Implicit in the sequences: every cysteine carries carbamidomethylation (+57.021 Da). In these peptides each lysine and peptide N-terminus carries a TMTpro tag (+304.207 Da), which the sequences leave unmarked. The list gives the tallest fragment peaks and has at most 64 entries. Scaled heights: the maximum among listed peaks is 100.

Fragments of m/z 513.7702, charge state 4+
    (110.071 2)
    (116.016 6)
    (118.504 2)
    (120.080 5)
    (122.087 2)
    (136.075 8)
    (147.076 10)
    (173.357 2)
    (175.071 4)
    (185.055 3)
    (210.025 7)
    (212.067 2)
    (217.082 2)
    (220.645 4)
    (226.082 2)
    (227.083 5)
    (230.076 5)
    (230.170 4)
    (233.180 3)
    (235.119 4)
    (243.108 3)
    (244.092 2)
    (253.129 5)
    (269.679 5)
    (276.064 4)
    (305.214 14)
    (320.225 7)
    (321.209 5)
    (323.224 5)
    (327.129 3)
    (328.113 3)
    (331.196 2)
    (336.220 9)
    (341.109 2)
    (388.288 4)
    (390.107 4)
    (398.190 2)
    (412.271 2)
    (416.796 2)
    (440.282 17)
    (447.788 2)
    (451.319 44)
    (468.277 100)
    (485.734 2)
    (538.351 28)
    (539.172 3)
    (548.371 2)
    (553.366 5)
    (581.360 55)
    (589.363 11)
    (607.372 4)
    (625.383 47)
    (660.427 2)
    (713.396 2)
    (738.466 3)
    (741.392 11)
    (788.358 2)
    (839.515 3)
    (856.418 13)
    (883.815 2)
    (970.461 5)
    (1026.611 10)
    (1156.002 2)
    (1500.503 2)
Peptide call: YICDNQDTISSK (99%)
PTMs: only the fixed ones
Matched intensity: 74%
Bond coverage: 10 of 11
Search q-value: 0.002
Organism: Bos taurus
Residues whose order the peaks leave open: Q6-D7
Peak assignments:
451.319	y1
538.351	y2
269.679	y2++
625.383	y3
738.466	y4
839.515	y5
468.277	b1
581.360	b2
741.392	b3
856.418	b4
970.461	b5
607.372	y3-H2O
440.282	a1
553.366	a2
713.396	a3
147.076	internal SS-CO
175.071	internal SS
217.082	internal DT
230.076	internal DN
243.108	internal NQ
244.092	internal QD
276.064	internal CD
390.107	internal CDN
136.075	immonium Y
305.214	intact tag

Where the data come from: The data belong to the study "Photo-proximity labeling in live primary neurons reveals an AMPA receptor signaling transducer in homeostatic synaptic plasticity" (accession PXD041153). The sample material stems from Rattus norvegicus. Conditions of this sample: material: primary neurons. The proteins underwent trypsin digestion. The mass spectrometer was Orbitrap Exploris 480. Note that fragments of known charge are reported as if singly charged.